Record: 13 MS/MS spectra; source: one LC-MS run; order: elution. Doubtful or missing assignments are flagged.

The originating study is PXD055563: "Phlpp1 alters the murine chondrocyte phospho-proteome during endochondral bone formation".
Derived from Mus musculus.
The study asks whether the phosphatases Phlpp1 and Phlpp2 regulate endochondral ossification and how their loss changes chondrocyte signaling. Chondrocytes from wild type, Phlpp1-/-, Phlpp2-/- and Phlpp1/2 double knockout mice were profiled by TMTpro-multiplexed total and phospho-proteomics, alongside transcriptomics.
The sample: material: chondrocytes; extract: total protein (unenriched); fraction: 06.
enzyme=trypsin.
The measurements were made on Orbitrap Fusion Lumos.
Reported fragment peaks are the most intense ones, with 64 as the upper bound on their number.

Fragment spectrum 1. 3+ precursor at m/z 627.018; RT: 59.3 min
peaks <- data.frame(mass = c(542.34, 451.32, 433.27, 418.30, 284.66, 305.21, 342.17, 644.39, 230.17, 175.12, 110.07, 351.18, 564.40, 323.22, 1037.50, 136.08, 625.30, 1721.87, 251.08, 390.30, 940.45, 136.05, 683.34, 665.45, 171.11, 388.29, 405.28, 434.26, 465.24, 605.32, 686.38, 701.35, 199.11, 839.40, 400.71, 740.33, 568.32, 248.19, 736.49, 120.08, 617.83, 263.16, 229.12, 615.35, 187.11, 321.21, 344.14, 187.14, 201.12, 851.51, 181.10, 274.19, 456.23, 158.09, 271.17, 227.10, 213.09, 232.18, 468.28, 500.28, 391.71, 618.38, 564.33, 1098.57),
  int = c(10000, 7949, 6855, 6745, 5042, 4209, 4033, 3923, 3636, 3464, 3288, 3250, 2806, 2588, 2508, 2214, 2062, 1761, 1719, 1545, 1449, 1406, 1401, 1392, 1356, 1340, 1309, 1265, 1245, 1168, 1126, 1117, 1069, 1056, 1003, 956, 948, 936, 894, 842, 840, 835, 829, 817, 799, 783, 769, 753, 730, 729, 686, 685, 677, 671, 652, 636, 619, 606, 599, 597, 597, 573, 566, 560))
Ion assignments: 451.32 = y1, 433.27 = b1, 284.66 = b2-H2O(2+), 305.21 = tag ion, 342.17 = b3-H2O(2+), 110.07 = immonium H, 351.18 = b3(2+), 564.40 = y2, 683.34 = b3-H2O, 665.45 = y3, 405.28 = a1, 465.24 = b5(2+), 701.35 = b3, 400.71 = b4(2+), 568.32 = b2-H2O, 736.49 = y4, 344.14 = internal DVE, 851.51 = y5, 456.23 = b5-H2O(2+), 391.71 = b4-H2O(2+)
Possible peptides:
- (+304.21)-QH(+15.99)DVEVDATLK(+304.21) - fair

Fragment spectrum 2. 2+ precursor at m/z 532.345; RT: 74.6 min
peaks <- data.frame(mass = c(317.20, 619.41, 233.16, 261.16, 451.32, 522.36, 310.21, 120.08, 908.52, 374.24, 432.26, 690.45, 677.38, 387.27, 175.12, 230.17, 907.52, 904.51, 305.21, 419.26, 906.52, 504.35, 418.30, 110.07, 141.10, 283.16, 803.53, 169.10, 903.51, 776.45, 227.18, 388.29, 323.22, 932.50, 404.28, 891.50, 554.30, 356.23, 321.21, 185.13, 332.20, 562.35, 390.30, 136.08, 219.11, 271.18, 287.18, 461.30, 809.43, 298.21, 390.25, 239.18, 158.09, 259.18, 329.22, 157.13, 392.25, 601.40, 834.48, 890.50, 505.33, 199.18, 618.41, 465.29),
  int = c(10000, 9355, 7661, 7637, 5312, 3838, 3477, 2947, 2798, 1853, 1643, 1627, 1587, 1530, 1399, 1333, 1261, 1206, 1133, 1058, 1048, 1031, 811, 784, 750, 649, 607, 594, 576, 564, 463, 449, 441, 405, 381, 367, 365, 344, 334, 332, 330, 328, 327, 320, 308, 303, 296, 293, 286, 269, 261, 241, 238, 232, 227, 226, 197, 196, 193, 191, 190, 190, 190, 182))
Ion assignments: 619.41 = y3, 233.16 = a2, 261.16 = b2, 451.32 = y1, 522.36 = y2, 120.08 = immonium F, 374.24 = b3, 690.45 = y4, 305.21 = tag ion, 504.35 = y2-H2O, 141.10 = internal AP-CO, 803.53 = y5, 169.10 = internal AP, 227.18 = internal IL, 356.23 = b3-H2O, 185.13 = internal LA, 298.21 = internal ILA, 157.13 = internal LA-CO, 601.40 = y3-H2O, 505.33 = y2-NH3, 199.18 = internal IL-CO
Possible peptides:
- FILAPAK(+304.21) - firm
Theoretical neutral mass: 1062.6762 Da; Source protein: Prolyl 4-hydroxylase subunit alpha-1 (P4ha1, Q60715); Order not fixed by the main ion series: F1-I2

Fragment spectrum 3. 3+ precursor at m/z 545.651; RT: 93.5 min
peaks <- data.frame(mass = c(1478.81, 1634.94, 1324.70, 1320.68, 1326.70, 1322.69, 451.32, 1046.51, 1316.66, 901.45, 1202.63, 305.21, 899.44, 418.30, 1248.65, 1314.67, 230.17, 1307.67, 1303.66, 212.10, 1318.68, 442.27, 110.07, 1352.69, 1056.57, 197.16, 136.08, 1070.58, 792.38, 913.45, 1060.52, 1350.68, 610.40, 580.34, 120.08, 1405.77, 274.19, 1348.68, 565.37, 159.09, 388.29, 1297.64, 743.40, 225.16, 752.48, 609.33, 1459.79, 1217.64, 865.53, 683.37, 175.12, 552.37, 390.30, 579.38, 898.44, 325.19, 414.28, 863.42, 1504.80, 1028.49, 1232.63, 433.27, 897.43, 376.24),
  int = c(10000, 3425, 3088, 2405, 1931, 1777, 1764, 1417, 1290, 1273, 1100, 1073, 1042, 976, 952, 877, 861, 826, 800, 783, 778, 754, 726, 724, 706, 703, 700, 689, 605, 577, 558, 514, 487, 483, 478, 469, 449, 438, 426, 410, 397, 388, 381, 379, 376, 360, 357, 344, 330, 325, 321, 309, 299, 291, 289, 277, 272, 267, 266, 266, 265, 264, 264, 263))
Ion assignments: 1634.94 = p, 451.32 = y1, 305.21 = tag ion, 418.30 = b1, 1056.57 = b7, 1070.58 = y7, 120.08 = immonium F, 565.37 = b2, 609.33 = y8(2+), 1217.64 = y8, 390.30 = a1, 579.38 = y2
Possible peptides:
- (+304.21)-LFPSGLDQK(+304.21) and a sodium ion in place of a proton (+21.982 Da), position not fixed by the fragments - speculative

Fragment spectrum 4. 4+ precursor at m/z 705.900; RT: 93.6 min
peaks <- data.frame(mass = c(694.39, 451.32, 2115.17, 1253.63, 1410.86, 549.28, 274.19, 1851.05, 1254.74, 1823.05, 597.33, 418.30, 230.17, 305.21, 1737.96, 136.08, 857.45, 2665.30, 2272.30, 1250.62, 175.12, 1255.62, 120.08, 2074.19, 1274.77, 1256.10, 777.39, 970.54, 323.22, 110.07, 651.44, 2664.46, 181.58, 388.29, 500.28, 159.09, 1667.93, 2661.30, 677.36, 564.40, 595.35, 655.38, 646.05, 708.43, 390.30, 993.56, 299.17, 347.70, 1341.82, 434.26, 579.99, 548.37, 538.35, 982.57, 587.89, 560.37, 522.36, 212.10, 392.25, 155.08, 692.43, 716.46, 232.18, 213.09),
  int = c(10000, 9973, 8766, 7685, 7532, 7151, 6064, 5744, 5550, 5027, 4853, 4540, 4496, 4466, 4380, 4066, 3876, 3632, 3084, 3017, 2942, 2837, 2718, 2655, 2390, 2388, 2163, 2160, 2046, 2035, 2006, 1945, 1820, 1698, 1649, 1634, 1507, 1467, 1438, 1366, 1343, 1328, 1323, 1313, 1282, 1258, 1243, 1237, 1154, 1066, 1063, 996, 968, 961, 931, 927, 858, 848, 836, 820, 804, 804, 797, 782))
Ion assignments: none made
Possible peptides: unknown

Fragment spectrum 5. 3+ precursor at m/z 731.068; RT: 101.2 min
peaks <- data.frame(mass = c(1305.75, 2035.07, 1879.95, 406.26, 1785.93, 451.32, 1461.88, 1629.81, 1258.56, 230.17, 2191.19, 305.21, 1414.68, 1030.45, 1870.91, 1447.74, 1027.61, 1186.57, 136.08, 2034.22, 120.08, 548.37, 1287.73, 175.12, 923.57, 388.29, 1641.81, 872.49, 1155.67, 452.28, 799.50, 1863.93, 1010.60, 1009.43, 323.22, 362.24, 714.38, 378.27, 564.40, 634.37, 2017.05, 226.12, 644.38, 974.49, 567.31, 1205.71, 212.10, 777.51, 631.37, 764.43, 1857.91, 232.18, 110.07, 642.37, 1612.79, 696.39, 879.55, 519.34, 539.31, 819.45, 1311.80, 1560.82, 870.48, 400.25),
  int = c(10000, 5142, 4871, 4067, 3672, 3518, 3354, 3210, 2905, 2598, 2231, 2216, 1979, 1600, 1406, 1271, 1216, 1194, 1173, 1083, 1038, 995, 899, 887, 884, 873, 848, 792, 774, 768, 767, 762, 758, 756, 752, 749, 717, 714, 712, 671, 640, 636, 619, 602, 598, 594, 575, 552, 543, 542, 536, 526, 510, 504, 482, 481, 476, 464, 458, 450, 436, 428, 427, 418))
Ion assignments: 406.26 = b1, 1785.93 = y13, 451.32 = y1, 2191.19 = p, 305.21 = tag ion, 1414.68 = b10, 1447.74 = y10, 1186.57 = b8, 1641.81 = b12, 378.27 = a1, 777.51 = y4, 631.37 = b3, 1560.82 = y11
Possible peptides:
- (+304.21)-TPQISMSDIDLNVK(+304.21) with a sodium ion in place of a proton (+21.982 Da); the site is not settled - good
Source protein: AHNAK nucleoprotein (Ahnak, E9Q616)

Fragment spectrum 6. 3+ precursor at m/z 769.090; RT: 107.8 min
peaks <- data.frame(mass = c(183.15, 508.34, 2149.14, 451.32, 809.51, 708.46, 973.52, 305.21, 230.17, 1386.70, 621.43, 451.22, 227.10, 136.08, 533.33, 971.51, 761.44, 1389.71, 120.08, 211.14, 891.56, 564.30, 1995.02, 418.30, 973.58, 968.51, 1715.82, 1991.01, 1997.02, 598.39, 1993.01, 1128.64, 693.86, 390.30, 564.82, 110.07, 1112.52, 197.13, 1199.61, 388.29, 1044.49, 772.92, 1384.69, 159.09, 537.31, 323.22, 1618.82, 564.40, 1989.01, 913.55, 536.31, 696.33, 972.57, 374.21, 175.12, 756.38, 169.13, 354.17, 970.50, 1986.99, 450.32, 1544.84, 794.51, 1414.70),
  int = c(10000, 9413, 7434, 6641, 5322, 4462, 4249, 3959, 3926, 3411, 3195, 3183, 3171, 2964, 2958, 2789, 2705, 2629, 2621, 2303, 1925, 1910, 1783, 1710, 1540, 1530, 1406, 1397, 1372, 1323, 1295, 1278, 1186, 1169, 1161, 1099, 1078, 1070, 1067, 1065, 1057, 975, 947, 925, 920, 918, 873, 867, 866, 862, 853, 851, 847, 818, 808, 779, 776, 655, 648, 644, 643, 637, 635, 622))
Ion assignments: 451.32 = y1, 305.21 = tag ion, 1386.70 = a10, 533.33 = b2, 761.44 = b4, 120.08 = immonium F, 891.56 = y5, 418.30 = b1, 598.39 = y2, 390.30 = a1, 1199.61 = b8, 772.92 = y11(2+), 1544.84 = y11, 794.51 = y4, 1414.70 = b10
Possible peptides:
- (+304.21)-LDLDLTSDSQPPVFK(+304.21) + a sodium ion in place of a proton (+21.982 Da) (site open) - good
Source protein: Transcription intermediary factor 1-beta (Trim28, Q62318)

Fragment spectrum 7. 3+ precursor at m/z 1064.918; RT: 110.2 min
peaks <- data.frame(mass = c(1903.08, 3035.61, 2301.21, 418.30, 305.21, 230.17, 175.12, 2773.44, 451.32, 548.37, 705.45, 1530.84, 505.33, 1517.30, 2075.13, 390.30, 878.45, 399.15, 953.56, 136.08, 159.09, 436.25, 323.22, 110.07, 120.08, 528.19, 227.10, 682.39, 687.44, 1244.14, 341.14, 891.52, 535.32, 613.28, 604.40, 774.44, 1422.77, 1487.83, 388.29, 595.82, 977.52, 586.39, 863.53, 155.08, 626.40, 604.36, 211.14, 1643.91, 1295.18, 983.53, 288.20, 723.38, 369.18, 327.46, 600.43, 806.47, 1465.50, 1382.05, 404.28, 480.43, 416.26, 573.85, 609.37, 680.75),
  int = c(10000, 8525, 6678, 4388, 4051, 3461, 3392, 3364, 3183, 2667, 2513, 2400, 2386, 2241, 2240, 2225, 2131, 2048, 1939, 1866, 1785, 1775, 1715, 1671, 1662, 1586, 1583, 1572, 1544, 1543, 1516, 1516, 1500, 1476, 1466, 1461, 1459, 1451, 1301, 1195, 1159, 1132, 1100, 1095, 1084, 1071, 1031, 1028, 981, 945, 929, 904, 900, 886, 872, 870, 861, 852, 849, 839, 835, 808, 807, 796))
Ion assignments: 1903.08 = y18, 2301.21 = y22, 418.30 = b1, 305.21 = tag ion, 175.12 = y1, 705.45 = b4, 1530.84 = y15-NH3, 505.33 = b2, 2075.13 = y20, 390.30 = a1, 399.15 = internal PEGD, 159.09 = immonium W, 528.19 = internal PEGDE, 227.10 = internal PE, 687.44 = b4-H2O, 1244.14 = y23(2+), 341.14 = internal PNE, 891.52 = b5, 604.40 = b3, 774.44 = y15(2+), 586.39 = b3-H2O, 863.53 = a5, 626.40 = y6, 604.36 = y12(2+), 211.14 = internal LP, 1643.91 = y16-NH3, 288.20 = y2, 416.26 = y4, 609.37 = y6-NH3
Possible peptides:
- (+304.21)-LSVTWPEGDELLPNEVRPAGTPIGALR selected as M+1 - firm
Theoretical neutral mass: 3190.7311 Da; Source protein: Structural maintenance of chromosomes flexible hinge domain-containing protein 1 (Smchd1, Q6P5D8); Order not fixed by the main ion series: P6-E7, G8-D9, E10-L12, P13-E15, V16-T21, P22-I23, G24-A25

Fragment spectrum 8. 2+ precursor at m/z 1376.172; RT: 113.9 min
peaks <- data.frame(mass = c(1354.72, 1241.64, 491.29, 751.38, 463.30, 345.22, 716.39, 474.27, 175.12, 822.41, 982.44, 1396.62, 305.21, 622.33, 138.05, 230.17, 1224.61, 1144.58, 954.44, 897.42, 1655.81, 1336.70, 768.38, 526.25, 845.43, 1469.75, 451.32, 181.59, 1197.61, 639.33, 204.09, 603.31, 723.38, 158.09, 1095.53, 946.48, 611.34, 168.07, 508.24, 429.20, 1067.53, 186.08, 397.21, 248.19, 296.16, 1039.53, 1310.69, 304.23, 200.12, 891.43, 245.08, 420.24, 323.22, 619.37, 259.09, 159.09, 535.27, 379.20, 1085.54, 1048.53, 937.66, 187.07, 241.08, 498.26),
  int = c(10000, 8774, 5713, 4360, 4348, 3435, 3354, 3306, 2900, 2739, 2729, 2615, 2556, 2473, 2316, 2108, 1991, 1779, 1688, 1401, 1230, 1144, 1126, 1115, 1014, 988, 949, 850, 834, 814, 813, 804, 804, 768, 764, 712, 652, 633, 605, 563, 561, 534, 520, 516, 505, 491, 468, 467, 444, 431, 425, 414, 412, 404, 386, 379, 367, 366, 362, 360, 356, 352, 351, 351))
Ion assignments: 1354.72 = y12, 1241.64 = y11, 491.29 = b1, 751.38 = b3, 463.30 = a1, 345.22 = y3, 716.39 = y6, 474.27 = y4, 175.12 = y1, 822.41 = b4, 982.44 = b5, 1396.62 = b9, 305.21 = tag ion, 622.33 = b2, 1224.61 = y11-NH3, 1144.58 = y10, 954.44 = a5, 1655.81 = y15, 1336.70 = y12-H2O, 526.25 = internal PPTTE, 845.43 = y7, 1469.75 = y13, 639.33 = internal PPTTEL, 603.31 = y5, 723.38 = a3, 158.09 = y1-NH3, 1095.53 = b6, 946.48 = y8, 429.20 = internal PTTE, 1067.53 = a6, 397.21 = internal PPTT, 296.16 = internal PPT, 245.08 = internal ED, 259.09 = internal EE, 159.09 = immonium W, 187.07 = internal GE, 241.08 = internal EE-H2O
Possible peptides:
- (+304.21)-WMEAC(+57.02)LGEDLPPTTELEEGLR selected as M+1 - firm
Theoretical neutral mass: 2749.3264 Da; Order not fixed by the main ion series: G7-E8, P12-T13, G19-L20

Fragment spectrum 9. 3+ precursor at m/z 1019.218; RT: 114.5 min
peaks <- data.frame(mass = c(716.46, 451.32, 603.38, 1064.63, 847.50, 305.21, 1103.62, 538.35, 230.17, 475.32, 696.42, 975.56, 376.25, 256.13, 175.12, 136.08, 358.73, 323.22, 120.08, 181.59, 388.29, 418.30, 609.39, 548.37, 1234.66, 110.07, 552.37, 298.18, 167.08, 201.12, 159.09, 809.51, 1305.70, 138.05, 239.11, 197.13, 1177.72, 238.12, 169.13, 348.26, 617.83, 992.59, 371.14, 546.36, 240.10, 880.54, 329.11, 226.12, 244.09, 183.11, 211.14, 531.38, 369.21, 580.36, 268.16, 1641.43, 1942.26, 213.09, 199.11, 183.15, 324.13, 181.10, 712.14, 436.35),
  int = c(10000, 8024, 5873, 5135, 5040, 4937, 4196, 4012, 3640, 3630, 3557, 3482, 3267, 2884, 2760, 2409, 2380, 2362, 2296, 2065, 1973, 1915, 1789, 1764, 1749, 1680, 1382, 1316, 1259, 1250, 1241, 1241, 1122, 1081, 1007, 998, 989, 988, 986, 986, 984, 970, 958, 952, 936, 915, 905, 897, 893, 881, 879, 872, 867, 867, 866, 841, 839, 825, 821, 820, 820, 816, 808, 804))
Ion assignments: 716.46 = b4, 451.32 = y1, 603.38 = b3, 1064.63 = y8, 847.50 = b5, 305.21 = tag ion, 1103.62 = b7, 538.35 = y2, 475.32 = b2, 696.42 = y4, 975.56 = b6, 376.25 = b1, 609.39 = y3, 1234.66 = b8, 298.18 = internal LPS, 201.12 = internal SI, 809.51 = y5, 1305.70 = b9, 1177.72 = y9, 348.26 = a1, 880.54 = y6, 183.11 = internal SI-H2O, 211.14 = internal LP, 369.21 = internal LPSA, 183.15 = internal LP-CO
Possible peptides:
- (+304.21)-AVQLMQQMANSN(+0.98)GSILPSALSASK(+304.21) - fair
- (+304.21)-AVQLMQQMAN(+0.98)SNGSILPSALSASK(+304.21) - speculative
Source protein: BAR/IMD domain-containing adapter protein 2 (Baiap2, Q8BKX1)

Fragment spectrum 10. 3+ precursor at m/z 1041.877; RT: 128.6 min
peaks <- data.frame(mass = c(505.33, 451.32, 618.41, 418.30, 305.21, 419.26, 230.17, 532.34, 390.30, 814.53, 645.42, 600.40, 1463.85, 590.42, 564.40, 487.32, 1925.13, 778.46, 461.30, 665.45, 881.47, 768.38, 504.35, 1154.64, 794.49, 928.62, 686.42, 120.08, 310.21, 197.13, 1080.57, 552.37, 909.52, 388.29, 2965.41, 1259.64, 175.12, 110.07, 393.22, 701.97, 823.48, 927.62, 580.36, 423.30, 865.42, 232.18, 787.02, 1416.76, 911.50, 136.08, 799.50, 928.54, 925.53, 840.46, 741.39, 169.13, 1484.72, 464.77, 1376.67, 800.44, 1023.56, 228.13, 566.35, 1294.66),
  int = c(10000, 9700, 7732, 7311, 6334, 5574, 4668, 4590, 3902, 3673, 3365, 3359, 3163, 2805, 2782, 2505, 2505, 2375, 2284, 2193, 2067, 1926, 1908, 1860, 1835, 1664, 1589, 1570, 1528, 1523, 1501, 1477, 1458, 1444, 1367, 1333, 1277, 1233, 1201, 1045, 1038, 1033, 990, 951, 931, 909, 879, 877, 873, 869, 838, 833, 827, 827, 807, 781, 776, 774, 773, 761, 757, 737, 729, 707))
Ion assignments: 451.32 = y1, 305.21 = tag ion, 419.26 = b1, 532.34 = b2, 645.42 = b3, 778.46 = y4, 504.35 = a2, 120.08 = immonium F, 552.37 = y2, 925.53 = y5
Possible peptides:
- (+304.21)-NIIPFDQMTIDDLNEIFPETK(+304.21) with a sodium ion in place of a proton (+21.982 Da) (unlocalised) - tentative

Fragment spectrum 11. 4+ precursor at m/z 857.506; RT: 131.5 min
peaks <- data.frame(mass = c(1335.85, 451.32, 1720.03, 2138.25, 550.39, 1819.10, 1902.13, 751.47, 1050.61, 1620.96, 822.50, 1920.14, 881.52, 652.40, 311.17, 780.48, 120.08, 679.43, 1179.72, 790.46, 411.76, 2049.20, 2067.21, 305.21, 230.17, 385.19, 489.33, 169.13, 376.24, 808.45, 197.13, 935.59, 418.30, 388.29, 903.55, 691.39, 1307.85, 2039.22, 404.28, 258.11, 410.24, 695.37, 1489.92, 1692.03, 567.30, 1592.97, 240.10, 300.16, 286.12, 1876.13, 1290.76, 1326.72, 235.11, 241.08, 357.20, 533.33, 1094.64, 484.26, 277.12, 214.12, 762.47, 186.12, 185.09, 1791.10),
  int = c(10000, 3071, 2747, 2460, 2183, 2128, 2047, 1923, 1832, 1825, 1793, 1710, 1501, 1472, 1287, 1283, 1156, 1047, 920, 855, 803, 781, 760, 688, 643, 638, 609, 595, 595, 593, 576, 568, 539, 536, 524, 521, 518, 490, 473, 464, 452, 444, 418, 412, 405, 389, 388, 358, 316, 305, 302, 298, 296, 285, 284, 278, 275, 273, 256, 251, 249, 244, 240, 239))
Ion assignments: 451.32 = y1, 822.50 = y4, 1920.14 = y11-H2O, 411.76 = y4(2+), 2049.20 = y12-H2O, 2067.21 = y12, 935.59 = y5
Possible peptides:
- (+304.21)-C(+57.02)LENRVAVLENQNK(+304.21)TLIEELK(+304.21) selected as M+1 - speculative

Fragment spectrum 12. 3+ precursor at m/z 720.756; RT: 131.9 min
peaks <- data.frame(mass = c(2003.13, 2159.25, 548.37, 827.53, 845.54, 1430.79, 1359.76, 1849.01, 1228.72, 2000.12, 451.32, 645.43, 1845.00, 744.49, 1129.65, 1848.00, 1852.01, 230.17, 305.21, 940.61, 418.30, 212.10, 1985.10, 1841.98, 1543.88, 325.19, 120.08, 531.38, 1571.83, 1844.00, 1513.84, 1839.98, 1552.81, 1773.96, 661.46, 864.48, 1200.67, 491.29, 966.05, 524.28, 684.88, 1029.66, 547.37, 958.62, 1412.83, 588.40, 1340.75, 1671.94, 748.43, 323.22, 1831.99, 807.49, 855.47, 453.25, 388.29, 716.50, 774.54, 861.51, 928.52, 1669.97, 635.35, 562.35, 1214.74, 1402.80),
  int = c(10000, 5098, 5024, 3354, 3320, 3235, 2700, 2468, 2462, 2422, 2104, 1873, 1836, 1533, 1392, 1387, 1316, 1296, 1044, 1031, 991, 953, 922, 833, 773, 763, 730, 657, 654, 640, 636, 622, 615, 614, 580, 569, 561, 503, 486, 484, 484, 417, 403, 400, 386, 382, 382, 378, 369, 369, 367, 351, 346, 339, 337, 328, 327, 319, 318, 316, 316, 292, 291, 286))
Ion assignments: 451.32 = y1, 305.21 = tag ion, 1200.67 = y8, 491.29 = b1, 1412.83 = y10, 748.43 = b4, 861.51 = b5, 1669.97 = y13, 635.35 = b3, 562.35 = y2-H2O
Possible peptides:
- (+304.21)-WSGLLVTVGEVLEK(+304.21) with a sodium ion in place of a proton (+21.982 Da); the site is not settled - tentative

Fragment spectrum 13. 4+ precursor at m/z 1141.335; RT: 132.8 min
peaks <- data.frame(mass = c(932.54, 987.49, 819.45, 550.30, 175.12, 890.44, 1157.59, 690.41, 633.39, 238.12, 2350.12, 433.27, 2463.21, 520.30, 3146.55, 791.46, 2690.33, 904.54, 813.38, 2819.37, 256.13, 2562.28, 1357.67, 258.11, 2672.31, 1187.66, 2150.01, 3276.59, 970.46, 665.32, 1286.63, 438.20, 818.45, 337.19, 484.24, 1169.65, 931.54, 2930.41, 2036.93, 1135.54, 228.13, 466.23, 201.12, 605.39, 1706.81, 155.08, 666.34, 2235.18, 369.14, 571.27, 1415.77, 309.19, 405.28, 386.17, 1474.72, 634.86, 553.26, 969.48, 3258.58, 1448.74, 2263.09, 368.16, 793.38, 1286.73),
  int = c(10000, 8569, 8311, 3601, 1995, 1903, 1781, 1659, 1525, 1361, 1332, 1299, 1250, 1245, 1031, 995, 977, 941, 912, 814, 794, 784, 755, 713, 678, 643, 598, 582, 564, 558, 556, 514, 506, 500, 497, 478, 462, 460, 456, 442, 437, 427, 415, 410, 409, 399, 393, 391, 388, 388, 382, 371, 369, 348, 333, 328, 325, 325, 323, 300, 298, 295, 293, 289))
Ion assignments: 932.54 = b6, 987.49 = y8, 819.45 = b5, 550.30 = y4, 175.12 = y1, 890.44 = y7, 1157.59 = y10, 690.41 = b4, 633.39 = b3, 238.12 = internal PGT-H2O, 2350.12 = y21, 433.27 = b1, 2463.21 = y22, 520.30 = b2, 791.46 = a5, 2690.33 = y24, 904.54 = a6, 2819.37 = y25, 256.13 = internal PGT, 2562.28 = y23, 1357.67 = y12, 258.11 = internal QE, 2672.31 = y24-H2O, 1187.66 = b9, 2150.01 = y19, 3276.59 = y29, 970.46 = y8-NH3, 665.32 = y5, 1286.63 = y11, 438.20 = internal PPQD, 484.24 = internal PGTVE, 1169.65 = b9-H2O, 2930.41 = y26-NH3, 2036.93 = y18, 228.13 = internal QV, 201.12 = internal SL, 605.39 = a3, 155.08 = internal PG, 571.27 = internal PGTVES, 1415.77 = b11, 405.28 = a1, 386.17 = internal QEQ, 969.48 = y8-H2O, 3258.58 = y29-H2O, 2263.09 = y20, 368.16 = internal QEQ-H2O, 793.38 = y6, 1286.73 = b10
Possible peptides:
- (+304.21)-QSLGELPGTVESLQEQVLSLLSQDQAQAEGLPPQDFLDR with a sodium ion in place of a proton (+21.982 Da) (unlocalised) - good
Source protein: Cytoskeleton-associated protein 4 (Ckap4, Q8BMK4)